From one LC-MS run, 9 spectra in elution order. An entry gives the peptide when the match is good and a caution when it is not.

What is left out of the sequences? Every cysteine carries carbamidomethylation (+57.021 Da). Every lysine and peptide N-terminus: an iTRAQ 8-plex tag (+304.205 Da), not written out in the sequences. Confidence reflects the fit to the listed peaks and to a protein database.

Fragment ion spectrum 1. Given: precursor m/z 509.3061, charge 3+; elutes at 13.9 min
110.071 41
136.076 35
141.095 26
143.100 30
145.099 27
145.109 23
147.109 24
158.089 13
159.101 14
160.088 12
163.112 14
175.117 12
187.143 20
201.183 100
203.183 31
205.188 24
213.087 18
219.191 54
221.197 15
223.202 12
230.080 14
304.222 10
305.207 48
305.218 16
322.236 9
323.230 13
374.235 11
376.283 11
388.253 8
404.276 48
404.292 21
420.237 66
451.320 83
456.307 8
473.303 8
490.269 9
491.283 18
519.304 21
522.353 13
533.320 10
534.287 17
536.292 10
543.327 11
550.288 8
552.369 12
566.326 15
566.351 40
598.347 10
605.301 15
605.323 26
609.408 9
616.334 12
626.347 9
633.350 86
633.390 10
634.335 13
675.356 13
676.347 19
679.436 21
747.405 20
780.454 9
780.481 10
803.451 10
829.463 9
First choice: VN[Deamidated]NITIDK (prob. 0.90); else VNN[Deamidated]ITIDK (prob. 0.10)
Explained peaks (best match):
376.283  a1
404.276  b1
451.320  y1
519.304  b2
566.351  y2
616.334  b3-NH3
633.350  b3
679.436  y3
780.481  y4
829.463  b5-H2O

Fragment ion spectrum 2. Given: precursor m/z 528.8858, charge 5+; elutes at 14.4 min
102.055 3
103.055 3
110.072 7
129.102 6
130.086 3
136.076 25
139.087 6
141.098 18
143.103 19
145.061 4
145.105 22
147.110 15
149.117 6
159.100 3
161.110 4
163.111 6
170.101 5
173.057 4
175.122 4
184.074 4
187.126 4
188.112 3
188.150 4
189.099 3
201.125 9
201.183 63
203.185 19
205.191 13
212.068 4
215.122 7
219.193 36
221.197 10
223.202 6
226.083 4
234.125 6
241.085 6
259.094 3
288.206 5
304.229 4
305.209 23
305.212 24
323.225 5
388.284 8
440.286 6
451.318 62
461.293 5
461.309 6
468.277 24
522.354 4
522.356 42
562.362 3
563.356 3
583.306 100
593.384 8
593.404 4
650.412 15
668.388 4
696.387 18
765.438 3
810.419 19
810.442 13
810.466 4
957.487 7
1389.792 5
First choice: YDLNFKEENNN[Deamidated]GAAK (prob. 0.85)
Explained peaks:
102.055  Imm-E
136.076  Imm-Y
259.094  internal-EE
305.212  intact tag
440.286  a1
451.318  y1
468.277  b1
522.356  y2
583.306  b2
593.384  y3
650.412  y4
668.388  a3
696.387  b3
765.438  y5
810.419  b4
957.487  b5
1389.792  b6

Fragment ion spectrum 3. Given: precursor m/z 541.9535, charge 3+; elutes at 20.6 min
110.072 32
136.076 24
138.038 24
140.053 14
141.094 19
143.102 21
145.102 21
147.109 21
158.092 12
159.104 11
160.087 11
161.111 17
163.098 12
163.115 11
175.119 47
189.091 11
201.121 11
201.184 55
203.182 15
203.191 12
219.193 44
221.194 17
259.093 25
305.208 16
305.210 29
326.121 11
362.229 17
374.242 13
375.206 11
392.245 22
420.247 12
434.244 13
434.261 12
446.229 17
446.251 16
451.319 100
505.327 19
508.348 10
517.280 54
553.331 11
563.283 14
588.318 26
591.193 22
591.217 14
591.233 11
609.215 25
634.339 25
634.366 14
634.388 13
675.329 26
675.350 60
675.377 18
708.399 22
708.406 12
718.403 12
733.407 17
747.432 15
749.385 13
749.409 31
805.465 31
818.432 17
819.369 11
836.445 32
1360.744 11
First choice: SLEN[Deamidated]SLSAAAAER (prob. 0.99)
Explained peaks:
158.092  y1-NH3
175.119  y1
375.206  y3
392.245  b1
446.229  y4
505.327  b2
517.280  y5
588.318  y6
634.366  b3
675.350  y7
749.409  b4
818.432  b5-H2O
836.445  b5

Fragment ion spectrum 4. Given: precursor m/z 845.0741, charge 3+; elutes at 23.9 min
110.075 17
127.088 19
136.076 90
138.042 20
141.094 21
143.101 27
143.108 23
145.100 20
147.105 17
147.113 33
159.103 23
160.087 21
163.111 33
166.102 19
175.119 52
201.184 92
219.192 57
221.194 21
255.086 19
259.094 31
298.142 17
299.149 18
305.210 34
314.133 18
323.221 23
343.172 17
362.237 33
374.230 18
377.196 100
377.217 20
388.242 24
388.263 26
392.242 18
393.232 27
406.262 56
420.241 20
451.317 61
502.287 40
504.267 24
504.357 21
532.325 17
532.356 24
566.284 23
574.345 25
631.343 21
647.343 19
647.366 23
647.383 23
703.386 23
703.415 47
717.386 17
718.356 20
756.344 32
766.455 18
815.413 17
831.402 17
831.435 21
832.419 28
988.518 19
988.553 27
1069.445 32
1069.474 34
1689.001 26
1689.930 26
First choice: TPAEVNAYLSNPSEYTN[Deamidated]AMR (prob. 0.35)
Explained peaks:
136.076  Imm-Y
175.119  y1
298.142  internal-PAE
305.210  intact tag
314.133  internal-PSE
377.196  y3
406.262  b1
574.345  b3
703.386  b4
756.344  y6
1069.474  y9

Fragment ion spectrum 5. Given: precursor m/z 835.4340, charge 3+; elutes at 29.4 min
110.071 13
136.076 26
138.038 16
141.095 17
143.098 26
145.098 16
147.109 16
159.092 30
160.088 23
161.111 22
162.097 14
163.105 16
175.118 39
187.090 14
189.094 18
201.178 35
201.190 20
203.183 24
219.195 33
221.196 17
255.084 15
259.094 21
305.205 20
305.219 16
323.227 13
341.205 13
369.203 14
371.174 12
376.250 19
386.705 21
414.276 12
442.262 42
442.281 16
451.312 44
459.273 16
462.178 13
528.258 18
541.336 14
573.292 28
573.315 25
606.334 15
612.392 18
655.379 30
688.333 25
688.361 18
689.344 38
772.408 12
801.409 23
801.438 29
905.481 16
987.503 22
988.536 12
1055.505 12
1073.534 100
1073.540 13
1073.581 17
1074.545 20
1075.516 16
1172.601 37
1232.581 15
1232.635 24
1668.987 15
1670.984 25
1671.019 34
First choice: HVACVSDVVASSWLN[Deamidated]NNAVR with an M+1 precursor (prob. 0.65); else HVACVSDVVASSWLNN[Deamidated]NAVR with an M+1 precursor (prob. 0.20)
Explained peaks (best match):
110.071  Imm-H
159.092  Imm-W
175.118  y1
386.705  b4++
414.276  a1
459.273  y4
528.258  b7-H2O++
541.336  b2
573.315  y5
688.333  y6
772.408  b4
801.409  y7
987.503  y8
1055.505  b7-H2O
1073.534  b7
1074.545  y9
1172.601  b8
1232.581  y11

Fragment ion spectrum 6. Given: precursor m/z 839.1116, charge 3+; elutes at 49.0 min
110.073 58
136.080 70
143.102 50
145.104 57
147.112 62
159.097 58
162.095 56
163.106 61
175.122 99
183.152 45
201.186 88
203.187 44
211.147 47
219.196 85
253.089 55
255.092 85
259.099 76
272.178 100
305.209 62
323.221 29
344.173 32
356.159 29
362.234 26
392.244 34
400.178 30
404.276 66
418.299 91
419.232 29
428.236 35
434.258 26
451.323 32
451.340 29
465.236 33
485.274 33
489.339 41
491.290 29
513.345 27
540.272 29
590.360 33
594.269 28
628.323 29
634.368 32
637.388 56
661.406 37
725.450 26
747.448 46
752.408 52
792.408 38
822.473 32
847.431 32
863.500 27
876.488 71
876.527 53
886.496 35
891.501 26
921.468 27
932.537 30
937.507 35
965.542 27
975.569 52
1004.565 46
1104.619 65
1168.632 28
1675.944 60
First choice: LTDIEVELTEMNAN[Deamidated]GEK (prob. 0.75); else LTDIEVELTEMN[Deamidated]ANGEK (prob. 0.15)
Explained peaks (best match):
418.299  b1
451.323  y1
634.368  b3
637.388  y3
747.448  b4
752.408  y4
876.488  b5
937.507  y6
975.569  b6
1104.619  b7

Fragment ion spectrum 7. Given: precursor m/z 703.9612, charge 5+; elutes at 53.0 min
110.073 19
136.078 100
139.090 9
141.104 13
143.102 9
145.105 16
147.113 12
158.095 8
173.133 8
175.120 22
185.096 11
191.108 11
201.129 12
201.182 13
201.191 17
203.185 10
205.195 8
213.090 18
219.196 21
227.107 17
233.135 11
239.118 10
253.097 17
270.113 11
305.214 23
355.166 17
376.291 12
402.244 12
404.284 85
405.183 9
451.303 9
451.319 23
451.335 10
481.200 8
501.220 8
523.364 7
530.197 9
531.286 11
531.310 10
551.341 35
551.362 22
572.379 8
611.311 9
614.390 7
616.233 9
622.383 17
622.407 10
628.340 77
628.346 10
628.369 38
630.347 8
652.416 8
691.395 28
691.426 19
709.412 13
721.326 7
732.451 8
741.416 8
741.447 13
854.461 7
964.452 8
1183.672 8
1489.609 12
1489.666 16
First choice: VFASYPN[Deamidated]GYNVDFTHDIDLTTVLPEQVR (prob. 0.65); else VFASYPNGYNVDFTHDIDLTTVLPEQVR with an M+1 precursor (prob. 0.10); else VFASYPNGYN[Deamidated]VDFTHDIDLTTVLPEQVR (prob. 0.10)
Explained peaks (best match):
110.073  Imm-H
136.078  Imm-Y
158.095  y1-NH3
175.120  y1
305.214  intact tag
376.291  a1
402.244  y3
404.284  b1
481.200  internal-HDID
523.364  a2
531.286  y4
551.341  b2
611.311  y5-NH3
622.383  b3
628.340  y5
691.395  b4-H2O
709.412  b4
741.416  y6
854.461  b5-H2O

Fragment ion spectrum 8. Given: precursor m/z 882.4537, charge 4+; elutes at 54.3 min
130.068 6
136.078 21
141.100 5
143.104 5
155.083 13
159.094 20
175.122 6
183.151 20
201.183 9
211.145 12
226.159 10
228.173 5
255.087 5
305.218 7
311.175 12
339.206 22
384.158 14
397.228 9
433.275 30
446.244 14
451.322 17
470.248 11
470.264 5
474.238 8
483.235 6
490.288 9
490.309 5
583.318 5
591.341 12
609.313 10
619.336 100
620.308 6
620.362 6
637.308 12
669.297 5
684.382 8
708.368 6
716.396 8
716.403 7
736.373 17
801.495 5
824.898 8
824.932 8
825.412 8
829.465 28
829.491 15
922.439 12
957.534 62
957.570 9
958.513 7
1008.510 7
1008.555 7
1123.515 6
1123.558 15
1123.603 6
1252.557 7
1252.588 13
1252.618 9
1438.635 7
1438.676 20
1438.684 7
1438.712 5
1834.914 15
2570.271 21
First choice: QGEPLQPGVGYYVWPLWEDN[Ammonia-loss]GGLTLGHTR (prob. 0.70)
Explained peaks:
136.078  Imm-Y
155.083  internal-PG
159.094  Imm-W
175.122  y1
183.151  internal-PL-CO
211.145  internal-PL
311.175  internal-PGVG
339.206  internal-PLQ
384.158  internal-GYY
433.275  b1
470.248  y4
474.238  internal-PGVGY
490.288  b2
591.341  a3
619.336  b3
684.382  y6
716.396  b4
824.898  y15++
829.465  b5
957.534  b6
1008.510  y10
1123.558  y11
1252.588  y12
1438.676  y13
1834.914  y16
2570.271  y23

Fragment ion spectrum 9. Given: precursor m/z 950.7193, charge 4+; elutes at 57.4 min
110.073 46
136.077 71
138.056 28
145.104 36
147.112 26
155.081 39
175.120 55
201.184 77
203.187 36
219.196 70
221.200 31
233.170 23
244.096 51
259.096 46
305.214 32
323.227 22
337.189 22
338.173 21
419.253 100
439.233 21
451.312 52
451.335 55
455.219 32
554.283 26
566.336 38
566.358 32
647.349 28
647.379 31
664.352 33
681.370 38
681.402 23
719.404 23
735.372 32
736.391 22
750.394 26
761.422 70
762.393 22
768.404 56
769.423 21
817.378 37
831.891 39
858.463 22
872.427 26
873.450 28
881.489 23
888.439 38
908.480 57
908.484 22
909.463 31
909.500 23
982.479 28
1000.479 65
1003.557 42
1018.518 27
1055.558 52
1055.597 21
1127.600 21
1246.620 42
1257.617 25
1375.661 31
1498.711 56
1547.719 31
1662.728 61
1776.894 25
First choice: NIDNFFAENEMLAFSMHVVPGISYSN[Deamidated]DK with an M+1 precursor (prob. 0.75)
Explained peaks:
110.073  Imm-H
136.077  Imm-Y
305.214  intact tag
419.253  b1
451.312  y1
566.336  y2
647.379  b3
664.352  y3-NH3
681.370  y3
750.394  y4-H2O
761.422  b4
768.404  y4
908.480  b5
1000.479  y6-H2O
1018.518  y6
1055.558  b6
1257.617  b19++
1498.711  b10

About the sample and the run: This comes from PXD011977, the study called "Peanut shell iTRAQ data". The sample originates from Arachis hypogaea. Conditions of this sample: run type: fraction series; material: shell; extract: high-pH reversed-phase peptide fraction; itraq channels: mixed treatment conditions. The proteins underwent trypsin digestion. Instrument of acquisition: TripleTOF 5600.